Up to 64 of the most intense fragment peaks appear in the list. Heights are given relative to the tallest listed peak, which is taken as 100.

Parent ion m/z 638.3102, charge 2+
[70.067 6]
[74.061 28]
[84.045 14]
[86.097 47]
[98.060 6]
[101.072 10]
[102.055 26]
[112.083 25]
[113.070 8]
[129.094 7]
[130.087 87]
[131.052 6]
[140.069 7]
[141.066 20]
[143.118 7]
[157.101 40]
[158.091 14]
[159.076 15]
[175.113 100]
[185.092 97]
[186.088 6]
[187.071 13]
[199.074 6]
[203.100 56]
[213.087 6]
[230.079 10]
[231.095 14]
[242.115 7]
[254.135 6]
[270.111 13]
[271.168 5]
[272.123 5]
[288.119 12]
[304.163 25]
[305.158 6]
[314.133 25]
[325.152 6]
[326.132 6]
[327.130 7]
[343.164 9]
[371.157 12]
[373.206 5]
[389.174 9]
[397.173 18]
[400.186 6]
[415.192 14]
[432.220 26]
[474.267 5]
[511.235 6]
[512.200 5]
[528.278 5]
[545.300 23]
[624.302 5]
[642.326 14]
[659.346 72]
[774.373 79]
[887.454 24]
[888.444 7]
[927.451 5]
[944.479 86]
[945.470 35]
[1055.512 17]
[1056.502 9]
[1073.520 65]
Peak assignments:
ion	m/z
y2 +ER	304.163
y3 +Q	432.220
y4 +L	545.300
y5 +N	659.346
y6 +D	774.373
y7 +L	887.454
y8 +G	944.479
y9 +E	1073.520
b2 +TT	203.100
b4 +EG	389.174
y1-NH3	158.091
y3-NH3	415.192
y4-NH3	528.278
y5-NH3	642.326
y8-NH3	927.451
y9-H2O	1055.512
y9-NH3	1056.502
b2-H2O	185.092
b3-H2O	314.133
b4-H2O	371.157
a1	74.061
internal EG-CO	159.076
internal EG	187.071
internal TE-H2O	213.087
internal DN	230.079
internal TE	231.095
internal TEG-H2O	270.111
internal TEG	288.119
internal LDN	343.164
internal GLDN	400.186
imm. E-H2O	84.045
imm. L/I	86.097
imm. Q	101.072
imm. E	102.055
imm. R-NH3	112.083
y7 iso1	888.444
y8 iso1	945.470
Peptide candidates:
  TTEGLDNLQER (high, 99%)
Modified residues: none
Formula: C51H86N16O22
Monoisotopic mass: 1274.6103 Da
Mass error: -3.5 ppm
Bond coverage: 8 of 10
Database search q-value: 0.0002
Protein: Fructose-bisphosphate aldolase (LOC725455, A0A7M7MTN4)
Precursor neutral mass: 1274.606 Da

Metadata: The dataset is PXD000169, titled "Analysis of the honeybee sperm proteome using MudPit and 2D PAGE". The sample material stems from Apis mellifera. Recorded for this sample: material: sperm; time: adult male, 2-3 weeks after emergence; method: MudPIT, strong cation exchange then C18, Agilent QTOF. Proteins were proteolysed with trypsin.